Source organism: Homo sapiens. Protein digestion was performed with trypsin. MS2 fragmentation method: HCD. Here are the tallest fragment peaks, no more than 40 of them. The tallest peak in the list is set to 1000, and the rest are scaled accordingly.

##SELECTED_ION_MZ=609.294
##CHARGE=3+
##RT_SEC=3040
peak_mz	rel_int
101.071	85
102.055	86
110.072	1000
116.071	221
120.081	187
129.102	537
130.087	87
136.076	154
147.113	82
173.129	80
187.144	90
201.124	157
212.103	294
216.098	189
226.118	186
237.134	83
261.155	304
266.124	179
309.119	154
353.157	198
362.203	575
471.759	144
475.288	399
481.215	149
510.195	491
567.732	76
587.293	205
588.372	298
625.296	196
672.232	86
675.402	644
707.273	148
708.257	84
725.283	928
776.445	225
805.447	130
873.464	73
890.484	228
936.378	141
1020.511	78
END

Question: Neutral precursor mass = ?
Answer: The calculation (m/z − 1.00728) × 3 returns 1824.860 Da.

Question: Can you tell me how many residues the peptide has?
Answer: A total of 16 residues.

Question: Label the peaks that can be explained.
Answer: {"147.113": "y1", "261.155": "y2", "362.203": "y3", "475.288": "y4", "588.372": "y5", "675.402": "y6", "776.445": "y7", "216.098": "b2", "353.157": "b3", "481.215": "b4", "725.283": "b6", "936.378": "b8", "129.102": "y1-H2O", "130.087": "y1-NH3", "873.464": "y8-NH3", "707.273": "b6-H2O", "708.257": "b6-NH3", "173.129": "SL-CO internal", "201.124": "SL internal", "212.103": "PN internal", "266.124": "QH internal", "510.195": "HQED internal", "101.071": "imm Q", "102.055": "imm E", "110.072": "imm H"}

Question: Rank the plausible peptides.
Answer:
1. SQHQEDPNNTSLLTNK, probability 99%

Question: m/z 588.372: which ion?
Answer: At m/z 588.372 the ion is y5, which denotes the last 5 residues (LLTNK), charge 1+.

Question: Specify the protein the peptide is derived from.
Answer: Nipped-B-like protein (NIPBL, Q6KC79), residues 2122 to 2137.